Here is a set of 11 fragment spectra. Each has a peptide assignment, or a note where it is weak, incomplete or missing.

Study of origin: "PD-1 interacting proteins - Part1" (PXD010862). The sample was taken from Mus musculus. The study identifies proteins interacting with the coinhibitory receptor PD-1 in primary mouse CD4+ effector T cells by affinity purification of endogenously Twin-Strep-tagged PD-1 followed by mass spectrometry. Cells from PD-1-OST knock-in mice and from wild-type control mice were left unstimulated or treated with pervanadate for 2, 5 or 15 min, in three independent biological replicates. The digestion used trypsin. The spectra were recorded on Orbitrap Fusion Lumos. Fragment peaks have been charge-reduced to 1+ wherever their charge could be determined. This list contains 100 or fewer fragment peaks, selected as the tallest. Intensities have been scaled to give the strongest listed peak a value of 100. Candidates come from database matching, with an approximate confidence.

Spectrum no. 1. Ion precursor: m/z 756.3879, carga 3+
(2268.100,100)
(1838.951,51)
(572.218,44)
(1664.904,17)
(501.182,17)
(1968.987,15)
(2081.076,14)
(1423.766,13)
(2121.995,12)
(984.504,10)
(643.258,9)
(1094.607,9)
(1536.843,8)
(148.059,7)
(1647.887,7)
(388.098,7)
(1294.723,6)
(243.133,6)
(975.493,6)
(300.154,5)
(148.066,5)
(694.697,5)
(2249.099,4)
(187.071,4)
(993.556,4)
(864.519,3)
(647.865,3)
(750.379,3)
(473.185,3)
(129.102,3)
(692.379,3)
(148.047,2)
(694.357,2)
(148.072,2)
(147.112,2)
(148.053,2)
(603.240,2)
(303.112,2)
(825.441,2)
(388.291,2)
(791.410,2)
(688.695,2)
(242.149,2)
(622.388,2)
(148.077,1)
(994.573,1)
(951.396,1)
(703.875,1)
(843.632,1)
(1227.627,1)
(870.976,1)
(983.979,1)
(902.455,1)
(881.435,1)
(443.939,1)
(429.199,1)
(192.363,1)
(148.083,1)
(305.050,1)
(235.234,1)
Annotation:
| m/z | ion |
|---|---|
| 147.112 | y1 |
| 388.291 | y3 |
| 622.388 | y5 |
| 864.519 | y7 |
| 993.556 | y8 |
| 1094.607 | y9 |
| 1838.951 | y15 |
| 984.504 | y16(2+) |
| 2081.076 | y17 |
| 187.071 | b2 |
| 300.154 | b3 |
| 429.199 | b4 |
| 129.102 | y1-18 |
| 975.493 | y16-18(2+) |
| 750.379 | precursor-18(3+) |
Putative peptide: ADLEM[+15.9949]QIENLTEELAYLKK, 0.75 / none of these, 0.25
Precursor neutral mass: 2266.142 Da

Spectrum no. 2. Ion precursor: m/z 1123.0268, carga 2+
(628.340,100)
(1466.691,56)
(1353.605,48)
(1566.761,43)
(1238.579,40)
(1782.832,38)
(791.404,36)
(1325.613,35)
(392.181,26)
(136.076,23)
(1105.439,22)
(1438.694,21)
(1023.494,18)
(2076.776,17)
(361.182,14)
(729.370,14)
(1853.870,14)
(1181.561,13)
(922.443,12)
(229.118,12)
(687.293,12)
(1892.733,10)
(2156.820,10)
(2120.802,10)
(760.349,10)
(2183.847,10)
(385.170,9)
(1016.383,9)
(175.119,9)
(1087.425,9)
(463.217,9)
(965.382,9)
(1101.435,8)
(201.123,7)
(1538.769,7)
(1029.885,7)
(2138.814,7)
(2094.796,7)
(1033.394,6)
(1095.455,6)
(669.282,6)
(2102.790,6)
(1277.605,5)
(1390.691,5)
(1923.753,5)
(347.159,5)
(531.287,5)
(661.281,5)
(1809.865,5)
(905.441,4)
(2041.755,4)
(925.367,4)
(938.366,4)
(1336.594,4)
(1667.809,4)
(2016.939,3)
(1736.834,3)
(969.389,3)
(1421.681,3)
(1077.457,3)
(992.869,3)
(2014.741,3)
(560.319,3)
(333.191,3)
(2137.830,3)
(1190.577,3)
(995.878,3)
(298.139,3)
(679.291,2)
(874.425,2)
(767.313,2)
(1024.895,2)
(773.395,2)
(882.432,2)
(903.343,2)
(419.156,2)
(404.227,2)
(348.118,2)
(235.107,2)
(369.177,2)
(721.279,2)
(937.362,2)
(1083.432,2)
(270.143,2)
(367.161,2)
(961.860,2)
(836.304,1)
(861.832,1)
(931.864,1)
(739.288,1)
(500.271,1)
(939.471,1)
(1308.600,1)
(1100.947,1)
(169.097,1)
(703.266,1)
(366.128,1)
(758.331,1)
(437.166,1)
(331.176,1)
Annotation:
| m/z | ion |
|---|---|
| 175.119 | y1 |
| 361.182 | y3 |
| 531.287 | y5 |
| 628.340 | y6 |
| 791.404 | y7 |
| 922.443 | y8 |
| 1023.494 | y9 |
| 1181.561 | y11 |
| 1238.579 | y12 |
| 1325.613 | y13 |
| 1438.694 | y14 |
| 1782.832 | y17 |
| 1853.870 | y18 |
| 2016.939 | y19 |
| 229.118 | b2 |
| 392.181 | b3 |
| 463.217 | b4 |
| 773.395 | y7-18 |
| 1421.681 | y14-17 |
| 661.281 | b6-17 |
| 201.123 | a2 |
| 235.107 | internal-YA |
| 136.076 | imm Y |
Putative peptide: DLYANTELSGGTTMYPGIADR, 0.75 / none of these, 0.25
Precursor neutral mass: 2244.039 Da

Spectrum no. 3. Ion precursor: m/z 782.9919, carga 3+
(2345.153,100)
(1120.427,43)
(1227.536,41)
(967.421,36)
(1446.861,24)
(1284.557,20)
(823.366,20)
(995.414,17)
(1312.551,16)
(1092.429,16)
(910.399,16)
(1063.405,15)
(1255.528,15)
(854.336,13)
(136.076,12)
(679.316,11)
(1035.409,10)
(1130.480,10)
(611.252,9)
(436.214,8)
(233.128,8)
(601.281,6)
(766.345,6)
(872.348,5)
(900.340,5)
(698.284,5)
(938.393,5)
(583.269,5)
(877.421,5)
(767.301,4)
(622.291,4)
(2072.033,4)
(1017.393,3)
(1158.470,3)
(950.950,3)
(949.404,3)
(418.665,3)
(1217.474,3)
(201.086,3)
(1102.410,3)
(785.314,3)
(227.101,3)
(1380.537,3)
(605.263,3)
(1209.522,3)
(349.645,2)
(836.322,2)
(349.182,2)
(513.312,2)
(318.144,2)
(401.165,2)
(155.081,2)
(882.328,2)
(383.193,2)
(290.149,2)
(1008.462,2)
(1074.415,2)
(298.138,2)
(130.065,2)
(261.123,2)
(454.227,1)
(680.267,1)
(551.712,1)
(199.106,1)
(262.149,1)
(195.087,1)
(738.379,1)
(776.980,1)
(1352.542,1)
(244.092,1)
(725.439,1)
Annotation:
| m/z | ion |
|---|---|
| 262.149 | y2 |
| 349.182 | y3 |
| 436.214 | y4 |
| 622.291 | y5 |
| 679.316 | y6 |
| 766.345 | y7 |
| 823.366 | y8 |
| 910.399 | y9 |
| 967.421 | y10 |
| 1130.480 | y11 |
| 1227.536 | y12 |
| 1284.557 | y13 |
| 195.087 | b2 |
| 611.252 | b7 |
| 698.284 | b8 |
| 349.645 | b8(2+) |
| 785.314 | b9 |
| 900.340 | b10 |
| 1063.405 | b11 |
| 1120.427 | b12 |
| 1217.474 | b13 |
| 1380.537 | b14 |
| 605.263 | y5-17 |
| 949.404 | y10-18 |
| 1209.522 | y12-18 |
| 680.267 | b8-18 |
| 767.301 | b9-18 |
| 882.328 | b10-18 |
| 1102.410 | b12-18 |
| 551.712 | b12-18(2+) |
| 854.336 | b19-18(2+) |
| 872.348 | a10 |
| 1035.409 | a11 |
| 1092.429 | a12 |
| 1352.542 | a14 |
| 776.980 | precursor-18(3+) |
| 155.081 | internal-GP |
| 233.128 | internal-PY-28 |
| 261.123 | internal-PY |
| 318.144 | internal-YGP |
| 136.076 | imm Y |
Putative peptide: HGSGSGQSSS[+27.9949]YGPYGSGSGWSSSR, 0.65 / none of these, 0.35
Precursor neutral mass: 2345.954 Da

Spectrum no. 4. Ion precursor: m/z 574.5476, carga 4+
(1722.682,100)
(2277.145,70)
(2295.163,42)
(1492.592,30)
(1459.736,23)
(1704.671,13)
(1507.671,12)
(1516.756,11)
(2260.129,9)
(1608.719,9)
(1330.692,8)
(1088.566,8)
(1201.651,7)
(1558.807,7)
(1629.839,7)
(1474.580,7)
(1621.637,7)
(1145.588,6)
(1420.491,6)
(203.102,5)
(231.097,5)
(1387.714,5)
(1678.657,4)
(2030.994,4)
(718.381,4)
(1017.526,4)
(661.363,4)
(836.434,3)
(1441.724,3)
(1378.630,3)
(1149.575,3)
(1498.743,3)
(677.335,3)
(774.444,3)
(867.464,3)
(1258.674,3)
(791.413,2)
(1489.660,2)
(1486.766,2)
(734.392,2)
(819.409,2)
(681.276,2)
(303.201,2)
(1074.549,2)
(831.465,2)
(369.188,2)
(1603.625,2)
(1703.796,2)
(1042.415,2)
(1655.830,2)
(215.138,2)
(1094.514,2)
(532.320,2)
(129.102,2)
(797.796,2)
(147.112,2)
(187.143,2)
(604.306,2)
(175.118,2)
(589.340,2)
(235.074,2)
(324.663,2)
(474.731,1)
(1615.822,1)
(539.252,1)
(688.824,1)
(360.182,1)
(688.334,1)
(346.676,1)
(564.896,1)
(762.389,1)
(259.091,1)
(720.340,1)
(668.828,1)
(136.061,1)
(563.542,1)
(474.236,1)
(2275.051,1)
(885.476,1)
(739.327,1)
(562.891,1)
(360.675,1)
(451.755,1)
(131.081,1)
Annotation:
| m/z | ion |
|---|---|
| 175.118 | y1 |
| 532.320 | y4 |
| 661.363 | y5 |
| 774.444 | y6 |
| 451.755 | y7(2+) |
| 1017.526 | y8 |
| 1088.566 | y9 |
| 1201.651 | y10 |
| 1330.692 | y11 |
| 1459.736 | y12 |
| 1558.807 | y13 |
| 1629.839 | y14 |
| 369.188 | b6(2+) |
| 836.434 | b7 |
| 1094.514 | b9 |
| 604.306 | b10(2+) |
| 885.476 | y7-17 |
| 1441.724 | y12-18 |
| 324.663 | b5-18(2+) |
| 720.340 | b6-17 |
| 360.182 | b6-18(2+) |
| 360.675 | b6-17(2+) |
| 819.409 | b7-17 |
| 474.236 | b8-18(2+) |
| 474.731 | b8-17(2+) |
| 539.252 | b9-17(2+) |
| 688.334 | b12-18(2+) |
| 688.824 | b12-17(2+) |
| 2295.163 | precursor |
Putative peptide: QKH[+57.0215]SQAVEELADQLEQTKR, 0.35 / QK[+57.0215]HSQAVEELADQLEQTKR, 0.25 / [+57.0215]-QKHSQAVEELADQLEQTKR, 0.10 / none of these, 0.30
Too few site-determining ions to place the modification firmly.
Precursor neutral mass: 2294.161 Da

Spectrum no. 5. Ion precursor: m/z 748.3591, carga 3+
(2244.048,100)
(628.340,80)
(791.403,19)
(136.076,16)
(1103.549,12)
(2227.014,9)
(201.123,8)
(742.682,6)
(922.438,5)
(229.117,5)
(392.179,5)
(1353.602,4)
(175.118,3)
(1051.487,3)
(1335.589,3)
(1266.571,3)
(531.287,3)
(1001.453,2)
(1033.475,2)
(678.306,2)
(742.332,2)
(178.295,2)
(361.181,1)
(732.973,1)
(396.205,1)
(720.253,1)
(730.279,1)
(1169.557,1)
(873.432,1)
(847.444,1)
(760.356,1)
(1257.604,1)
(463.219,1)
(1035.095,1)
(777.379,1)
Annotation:
| m/z | ion |
|---|---|
| 175.118 | y1 |
| 361.181 | y3 |
| 531.287 | y5 |
| 628.340 | y6 |
| 791.403 | y7 |
| 396.205 | y7(2+) |
| 922.438 | y8 |
| 1051.487 | y9 |
| 1266.571 | y12 |
| 1353.602 | y13 |
| 229.117 | b2 |
| 392.179 | b3 |
| 463.219 | b4 |
| 678.306 | b6 |
| 777.379 | b7 |
| 1033.475 | y9-18 |
| 1335.589 | y13-18 |
| 760.356 | b7-17 |
| 873.432 | b8-17 |
| 201.123 | a2 |
| 742.682 | precursor-17(3+) |
| 136.076 | imm Y |
Putative peptide: DLYANTVLSGGTT[+27.9949]MYPGIADR, 0.45 / DLYANTVLSGGTT[+27.9949]MYPGLADR, 0.45
The I/L forms fit the peaks equally well.
Precursor neutral mass: 2242.055 Da

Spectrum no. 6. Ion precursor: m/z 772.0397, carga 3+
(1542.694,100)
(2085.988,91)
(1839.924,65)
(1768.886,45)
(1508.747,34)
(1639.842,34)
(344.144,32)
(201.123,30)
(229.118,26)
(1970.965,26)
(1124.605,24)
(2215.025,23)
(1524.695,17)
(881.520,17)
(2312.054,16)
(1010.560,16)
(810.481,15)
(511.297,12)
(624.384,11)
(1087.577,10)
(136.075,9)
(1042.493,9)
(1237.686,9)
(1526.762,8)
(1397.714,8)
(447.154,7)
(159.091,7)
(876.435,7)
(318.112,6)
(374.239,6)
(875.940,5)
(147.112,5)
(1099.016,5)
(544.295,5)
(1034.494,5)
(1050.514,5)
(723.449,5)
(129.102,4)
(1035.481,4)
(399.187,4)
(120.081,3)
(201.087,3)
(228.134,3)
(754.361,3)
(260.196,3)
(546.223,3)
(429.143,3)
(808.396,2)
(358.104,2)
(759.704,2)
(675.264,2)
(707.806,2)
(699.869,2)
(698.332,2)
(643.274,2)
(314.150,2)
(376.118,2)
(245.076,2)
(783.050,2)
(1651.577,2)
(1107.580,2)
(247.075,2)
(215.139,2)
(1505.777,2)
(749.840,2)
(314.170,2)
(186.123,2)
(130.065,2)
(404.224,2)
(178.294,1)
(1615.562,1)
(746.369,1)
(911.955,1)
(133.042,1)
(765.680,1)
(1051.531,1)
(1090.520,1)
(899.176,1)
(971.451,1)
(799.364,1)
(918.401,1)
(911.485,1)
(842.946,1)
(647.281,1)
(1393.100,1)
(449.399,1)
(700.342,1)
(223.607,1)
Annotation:
| m/z | ion |
|---|---|
| 147.112 | y1 |
| 260.196 | y2 |
| 374.239 | y3 |
| 511.297 | y4 |
| 624.384 | y5 |
| 723.449 | y6 |
| 810.481 | y7 |
| 881.520 | y8 |
| 1010.560 | y9 |
| 1124.605 | y10 |
| 1237.686 | y11 |
| 1397.714 | y12 |
| 1526.762 | y13 |
| 1639.842 | y14 |
| 1768.886 | y15 |
| 1839.924 | y16 |
| 1970.965 | y17 |
| 2085.988 | y18 |
| 2215.025 | y19 |
| 229.118 | b2 |
| 344.144 | b3 |
| 546.223 | b5 |
| 675.264 | b6 |
| 129.102 | y1-18 |
| 1107.580 | y10-17 |
| 1508.747 | y13-18 |
| 875.940 | y15-18(2+) |
| 876.435 | y15-17(2+) |
| 911.955 | y16-17(2+) |
| 1034.494 | y18-18(2+) |
| 1099.016 | y19-18(2+) |
| 201.123 | a2 |
| 201.087 | internal-AE |
| 228.134 | internal-LN |
| 245.076 | internal-ED |
| 247.075 | internal-DM |
| 314.170 | internal-AEL |
| 318.112 | internal-DMA |
| 358.104 | internal-EDM-18 |
| 376.118 | internal-EDM |
| 447.154 | internal-EDMA |
| 133.042 | imm C(cam) |
Putative peptide: VEDMAELT[+27.9949]C[+57.0215]LNEASVLHNLK, 0.90
Share of listed intensity explained: 71%
Precursor neutral mass: 2313.097 Da
Residues whose order the peaks leave open: none

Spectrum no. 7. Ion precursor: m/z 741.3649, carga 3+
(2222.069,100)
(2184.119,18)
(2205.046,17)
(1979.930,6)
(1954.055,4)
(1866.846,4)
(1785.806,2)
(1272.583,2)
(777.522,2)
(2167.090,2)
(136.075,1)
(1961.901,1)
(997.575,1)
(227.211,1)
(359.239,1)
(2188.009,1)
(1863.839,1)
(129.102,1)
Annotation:
| m/z | ion |
|---|---|
| 359.239 | y3 |
| 1866.846 | y16 |
| 1979.930 | y17 |
| 1863.839 | b16 |
| 1961.901 | y17-18 |
| 2222.069 | precursor |
Putative peptide: NKLNDLEDALQQAKEDLAR plus a potassium ion in place of a proton (+37.956 Da), site not determined, 0.40 / none of these, 0.60
Precursor neutral mass: 2221.073 Da

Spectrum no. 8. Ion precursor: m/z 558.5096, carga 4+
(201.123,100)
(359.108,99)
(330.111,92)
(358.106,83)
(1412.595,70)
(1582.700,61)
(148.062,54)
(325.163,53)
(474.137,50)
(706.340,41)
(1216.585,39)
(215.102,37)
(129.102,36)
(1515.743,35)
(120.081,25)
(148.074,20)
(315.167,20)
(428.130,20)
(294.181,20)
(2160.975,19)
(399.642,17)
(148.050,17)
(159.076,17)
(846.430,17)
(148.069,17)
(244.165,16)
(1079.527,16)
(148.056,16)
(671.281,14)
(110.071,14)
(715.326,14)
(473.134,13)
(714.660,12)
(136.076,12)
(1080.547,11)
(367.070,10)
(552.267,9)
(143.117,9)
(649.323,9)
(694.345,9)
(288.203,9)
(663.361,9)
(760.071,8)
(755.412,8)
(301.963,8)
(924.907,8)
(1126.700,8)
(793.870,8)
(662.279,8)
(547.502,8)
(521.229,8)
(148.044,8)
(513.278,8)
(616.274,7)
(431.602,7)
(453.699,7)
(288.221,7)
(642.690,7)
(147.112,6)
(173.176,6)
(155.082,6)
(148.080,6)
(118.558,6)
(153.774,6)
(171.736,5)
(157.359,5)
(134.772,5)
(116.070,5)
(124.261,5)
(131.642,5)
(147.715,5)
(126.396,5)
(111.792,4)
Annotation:
| m/z | ion |
|---|---|
| 147.112 | y1 |
| 294.181 | y2 |
| 552.267 | y4 |
| 649.323 | y5 |
| 325.163 | y5(2+) |
| 706.340 | y6 |
| 159.076 | b2 |
| 671.281 | b12(2+) |
| 1412.595 | b13 |
| 1582.700 | b15 |
| 129.102 | y1-18 |
| 662.279 | b12-18(2+) |
| 110.071 | imm H |
| 120.081 | imm F |
Putative peptide: ASFNHFDK[+27.9949]DHGGALGPEEFK, 0.30 / none of these, 0.70
Precursor neutral mass: 2230.009 Da

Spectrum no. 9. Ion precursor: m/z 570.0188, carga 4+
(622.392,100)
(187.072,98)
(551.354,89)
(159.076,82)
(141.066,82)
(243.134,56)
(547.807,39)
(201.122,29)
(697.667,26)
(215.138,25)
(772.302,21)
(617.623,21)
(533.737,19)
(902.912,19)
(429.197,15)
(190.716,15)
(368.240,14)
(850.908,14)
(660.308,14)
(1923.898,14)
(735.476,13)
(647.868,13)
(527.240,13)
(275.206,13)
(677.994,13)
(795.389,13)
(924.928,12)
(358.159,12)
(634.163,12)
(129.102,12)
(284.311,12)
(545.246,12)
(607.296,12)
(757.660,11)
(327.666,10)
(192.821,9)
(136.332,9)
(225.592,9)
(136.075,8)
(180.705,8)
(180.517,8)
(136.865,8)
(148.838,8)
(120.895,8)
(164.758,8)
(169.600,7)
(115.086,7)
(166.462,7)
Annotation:
| m/z | ion |
|---|---|
| 275.206 | y2 |
| 551.354 | y4 |
| 622.392 | y5 |
| 735.476 | y6 |
| 368.240 | y6(2+) |
| 547.807 | y9(2+) |
| 647.868 | y11(2+) |
| 795.389 | y13(2+) |
| 924.928 | y15(2+) |
| 697.667 | y17(3+) |
| 187.072 | b2 |
| 429.197 | b4 |
| 129.102 | y1-18 |
| 850.908 | y14-17(2+) |
| 159.076 | a2 |
| 201.122 | internal-SL |
| 215.138 | internal-LT |
| 243.134 | internal-LE |
| 358.159 | internal-DLE |
| 136.075 | imm Y |
Putative peptide: ADLEMQIESLTEELAYLKK with an iron(III) ion in place of three protons (+52.911 Da) (unlocalised), 0.90
Protein's organism: Homo sapiens
Precursor neutral mass: 2276.046 Da

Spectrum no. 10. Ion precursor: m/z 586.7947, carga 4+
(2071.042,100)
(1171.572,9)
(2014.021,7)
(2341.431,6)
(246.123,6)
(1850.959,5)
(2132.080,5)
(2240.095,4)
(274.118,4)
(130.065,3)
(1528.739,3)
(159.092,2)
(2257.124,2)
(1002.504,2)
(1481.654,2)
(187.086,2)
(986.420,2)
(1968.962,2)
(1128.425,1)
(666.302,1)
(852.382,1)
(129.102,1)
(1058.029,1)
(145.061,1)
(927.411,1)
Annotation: none
Putative peptide: no peptide assigned
Precursor neutral mass: 2343.150 Da

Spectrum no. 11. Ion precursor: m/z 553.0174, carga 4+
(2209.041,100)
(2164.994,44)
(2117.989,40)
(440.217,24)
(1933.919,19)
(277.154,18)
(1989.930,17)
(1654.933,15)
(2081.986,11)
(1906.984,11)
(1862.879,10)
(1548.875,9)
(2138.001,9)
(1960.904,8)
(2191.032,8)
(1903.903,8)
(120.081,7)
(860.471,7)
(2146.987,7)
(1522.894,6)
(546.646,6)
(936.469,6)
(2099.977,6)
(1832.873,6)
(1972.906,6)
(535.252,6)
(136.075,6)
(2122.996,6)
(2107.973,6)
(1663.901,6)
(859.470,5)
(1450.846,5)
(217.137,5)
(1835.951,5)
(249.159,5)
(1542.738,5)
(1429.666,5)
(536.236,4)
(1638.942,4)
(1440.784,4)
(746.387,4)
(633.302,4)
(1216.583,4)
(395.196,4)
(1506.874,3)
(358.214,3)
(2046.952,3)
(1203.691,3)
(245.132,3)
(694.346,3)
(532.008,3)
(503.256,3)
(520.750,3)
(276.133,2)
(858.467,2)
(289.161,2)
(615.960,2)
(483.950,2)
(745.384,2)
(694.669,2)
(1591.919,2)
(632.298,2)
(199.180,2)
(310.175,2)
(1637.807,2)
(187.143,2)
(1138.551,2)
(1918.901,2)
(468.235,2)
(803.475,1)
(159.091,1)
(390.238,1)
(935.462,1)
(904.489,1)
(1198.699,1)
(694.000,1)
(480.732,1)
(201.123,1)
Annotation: none
Putative peptide: unassigned
Precursor neutral mass: 2208.040 Da